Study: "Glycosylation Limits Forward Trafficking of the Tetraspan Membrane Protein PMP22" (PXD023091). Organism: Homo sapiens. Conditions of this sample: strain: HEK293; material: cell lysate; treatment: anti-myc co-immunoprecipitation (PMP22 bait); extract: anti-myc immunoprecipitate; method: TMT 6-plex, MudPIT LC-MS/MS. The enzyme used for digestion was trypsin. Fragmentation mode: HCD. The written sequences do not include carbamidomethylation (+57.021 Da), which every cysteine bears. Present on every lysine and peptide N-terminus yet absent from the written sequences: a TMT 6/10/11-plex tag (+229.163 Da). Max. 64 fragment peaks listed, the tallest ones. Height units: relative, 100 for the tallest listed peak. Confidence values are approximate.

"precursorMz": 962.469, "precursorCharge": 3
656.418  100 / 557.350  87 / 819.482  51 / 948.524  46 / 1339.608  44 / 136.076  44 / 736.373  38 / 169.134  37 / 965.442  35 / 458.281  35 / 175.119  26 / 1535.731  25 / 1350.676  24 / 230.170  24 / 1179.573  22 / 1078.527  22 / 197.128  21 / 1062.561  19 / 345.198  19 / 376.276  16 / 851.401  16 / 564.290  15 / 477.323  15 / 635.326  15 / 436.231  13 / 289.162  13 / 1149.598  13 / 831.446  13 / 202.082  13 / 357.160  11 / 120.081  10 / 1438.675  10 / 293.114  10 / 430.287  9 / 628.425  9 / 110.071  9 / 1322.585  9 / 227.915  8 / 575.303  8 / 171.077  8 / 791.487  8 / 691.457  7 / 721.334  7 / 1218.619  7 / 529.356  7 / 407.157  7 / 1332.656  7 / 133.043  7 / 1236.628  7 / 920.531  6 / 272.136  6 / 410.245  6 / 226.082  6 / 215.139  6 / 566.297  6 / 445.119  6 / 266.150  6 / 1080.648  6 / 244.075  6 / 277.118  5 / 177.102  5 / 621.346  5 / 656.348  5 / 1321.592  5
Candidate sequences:
1. DLVVYENSSNPVCTLNDTAQFNR [near certain]
Theoretical neutral mass: 2884.3864 Da | Bonds covered: 22 of 22 | From protein: NF-kappa-B-repressing factor (NKRF, O15226) | Species: Homo sapiens
Peak annotations:
656.418  100 b4 / 557.350  87 b3 / 819.482  51 b5 / 948.524  46 b6 / 1339.608  44 y11 / 136.076  44 Imm-Y / 736.373  38 y6 / 169.134  37 PV-CO internal / 965.442  35 y8 / 458.281  35 b2 / 175.119  26 y1 / 1535.731  25 y13 / 1350.676  24 b10 / 230.170  24 whole tag / 1179.573  22 y10 / 1078.527  22 y9 / 197.128  21 PV internal / 1062.561  19 b7 / 345.198  19 b1 / 376.276  16 ? / 851.401  16 y7 / 564.290  15 y4 / 477.323  15 ? / 635.326  15 y5 / 436.231  13 y3 / 289.162  13 y2 / 1149.598  13 b8 / 831.446  13 ? / 202.082  13 NS internal / 357.160  11 PVC internal / 120.081  10 Imm-F / 1438.675  10 y12 / 293.114  10 YE internal / 430.287  9 a2 / 628.425  9 a4 / 110.071  9 ? / 1322.585  9 y11-NH3 / 227.915  8 ? / 575.303  8 ? / 171.077  8 ? / 791.487  8 a5 / 691.457  7 ? / 721.334  7 ? / 1218.619  7 b9-H2O / 529.356  7 a3 / 407.157  7 YEN internal / 1332.656  7 b10-H2O / 133.043  7 Imm-C(cam) / 1236.628  7 b9 / 920.531  6 a6 / 272.136  6 y2-NH3 / 410.245  6 ? / 226.082  6 ? / 215.139  6 TL internal / 566.297  6 ? / 445.119  6 ? / 266.150  6 ? / 1080.648  6 ? / 244.075  6 ? / 277.118  5 ? / 177.102  5 ? / 621.346  5 ? / 656.348  5 ? / 1321.592  5 y11-H2O